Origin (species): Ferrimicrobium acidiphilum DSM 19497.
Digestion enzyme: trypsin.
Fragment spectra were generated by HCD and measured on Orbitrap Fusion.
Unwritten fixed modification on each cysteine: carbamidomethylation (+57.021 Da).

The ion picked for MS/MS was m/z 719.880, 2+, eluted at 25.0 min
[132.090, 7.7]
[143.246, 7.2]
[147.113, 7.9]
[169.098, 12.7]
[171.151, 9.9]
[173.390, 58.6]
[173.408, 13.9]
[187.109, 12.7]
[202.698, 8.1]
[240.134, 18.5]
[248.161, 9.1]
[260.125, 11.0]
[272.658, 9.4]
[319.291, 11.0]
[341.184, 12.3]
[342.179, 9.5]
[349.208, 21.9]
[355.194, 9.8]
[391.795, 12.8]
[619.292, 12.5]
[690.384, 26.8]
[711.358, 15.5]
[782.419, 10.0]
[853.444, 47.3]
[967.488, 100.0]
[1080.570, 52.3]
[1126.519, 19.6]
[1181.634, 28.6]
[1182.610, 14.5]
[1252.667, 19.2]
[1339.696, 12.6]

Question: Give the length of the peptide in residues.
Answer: Residues: 13.

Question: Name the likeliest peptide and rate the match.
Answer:
* VSATLNYNQVTTK, probability 99%

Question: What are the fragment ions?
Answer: 147.11 (y1); 248.16 (y2); 349.21 (y3); 690.38 (y6); 853.44 (y7); 967.49 (y8); 1080.57 (y9); 1181.63 (y10); 1252.67 (y11); 1339.70 (y12); 187.11 (b2); 169.10 (b2-18); 240.13 (b3-18); 341.18 (b4-18); 711.36 (prec-17^2+); 260.13 (internal SAT); 342.18 (internal NQV)